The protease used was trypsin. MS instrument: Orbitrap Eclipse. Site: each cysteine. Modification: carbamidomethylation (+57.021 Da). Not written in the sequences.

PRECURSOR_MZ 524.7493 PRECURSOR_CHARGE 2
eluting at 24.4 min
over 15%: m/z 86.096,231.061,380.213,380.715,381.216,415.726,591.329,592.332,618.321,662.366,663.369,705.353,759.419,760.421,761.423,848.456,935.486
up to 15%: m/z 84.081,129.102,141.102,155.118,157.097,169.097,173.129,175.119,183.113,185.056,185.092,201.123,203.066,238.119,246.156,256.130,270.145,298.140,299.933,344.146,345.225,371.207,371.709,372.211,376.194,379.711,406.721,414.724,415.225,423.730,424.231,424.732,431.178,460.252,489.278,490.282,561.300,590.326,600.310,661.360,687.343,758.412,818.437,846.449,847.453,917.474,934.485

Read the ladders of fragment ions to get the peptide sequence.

The uncharged mass of the precursor at m/z 524.7493 (2+) is 1047.484 Da.

y series read C-terminus first; origin at water plus a proton (19.018):
y1 175.119: +156.101 = R
y2 246.156: +71.037 = A
y3 345.225: +99.069 = V
y4 460.252: +115.027 = D
y5 561.300: +101.048 = T
y6 618.321: +57.021 = G
y7 705.353: +87.032 = S
y8 818.437: +113.084 = L/I
From the final y ion to the whole peptide (MH+): 230.05 = tentatively D + D

Series: b; read from: N-terminus; start: a proton (1.007):
b2 231.061: +230.054 = tentatively D + D
b3 344.146: +113.085 = L/I
b4 431.178: +87.032 = S

Together the steps give {230.054}LSGTDVAR, with each open stretch written as its mass. Mass does not tell L from I, so L stands for either.

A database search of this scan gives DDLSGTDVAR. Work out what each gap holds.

DD accounts for the 230.054 gap (calc. 230.054).
The whole peptide comes to 1047.483 Da, against 1047.484 measured.

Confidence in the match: confident
Labelled peaks:
705.35	y7
618.32	y6
86.10	imm. L/I
231.06	b2
818.44	y8
345.23	y3
203.07	a2
175.12	y1
561.30	y5
687.34	y7-H2O
344.15	b3
460.25	y4
600.31	y6-H2O
246.16	y2
431.18	b4
Looks chimeric with: LSSPATLNSR, 2+, precursor 523.29. Ions: b2 201.12, y3 376.19, y4 489.28, y5 590.33, y6 661.36, y7 758.41